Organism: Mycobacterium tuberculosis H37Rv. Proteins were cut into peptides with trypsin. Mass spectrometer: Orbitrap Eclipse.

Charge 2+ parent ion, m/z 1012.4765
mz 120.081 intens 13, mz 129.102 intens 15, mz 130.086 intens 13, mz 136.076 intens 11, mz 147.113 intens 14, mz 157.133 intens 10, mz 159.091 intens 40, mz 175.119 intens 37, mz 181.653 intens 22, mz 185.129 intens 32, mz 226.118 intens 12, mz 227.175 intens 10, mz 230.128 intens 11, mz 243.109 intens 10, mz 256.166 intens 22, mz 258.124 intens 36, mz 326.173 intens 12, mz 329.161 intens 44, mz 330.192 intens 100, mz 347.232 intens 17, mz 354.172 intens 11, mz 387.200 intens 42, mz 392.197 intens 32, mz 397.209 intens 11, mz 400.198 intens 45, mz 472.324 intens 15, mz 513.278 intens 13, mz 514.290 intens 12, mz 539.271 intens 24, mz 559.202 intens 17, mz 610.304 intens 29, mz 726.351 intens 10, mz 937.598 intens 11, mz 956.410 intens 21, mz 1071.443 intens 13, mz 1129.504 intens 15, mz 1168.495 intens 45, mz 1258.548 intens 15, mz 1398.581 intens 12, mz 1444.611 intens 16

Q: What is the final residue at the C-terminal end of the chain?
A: Lysine (K)

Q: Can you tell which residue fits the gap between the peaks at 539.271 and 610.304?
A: The two peaks differ by 71.033; this matches alanine (A), residue mass 71.037.

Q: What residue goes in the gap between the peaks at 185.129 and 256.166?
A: The interval measures 71.037 and matches alanine (A), residue mass 71.037.

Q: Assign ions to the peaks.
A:
* 147.113 = y1 +K
* 392.197 = y4 +GGM
* 539.271 = y5 +F
* 610.304 = y6 +A
* 956.410 = y10
* 1071.443 = y11 +D
* 1168.495 = y12 +P
* 1398.581 = y14 +TE
* 185.129 = b2 +IA
* 256.166 = b3 +A
* 513.278 = b5 +WA
* 129.102 = y1-H2O
* 130.086 = y1-NH3
* 157.133 = a2
* 329.161 = internal AAW
* 400.198 = internal AAWA
* 559.202 = internal PDSGSD
* 120.081 = imm F
* 159.091 = imm W

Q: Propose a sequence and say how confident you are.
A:
#1 IAAWAITEPDSGSDAFGGMK 0.99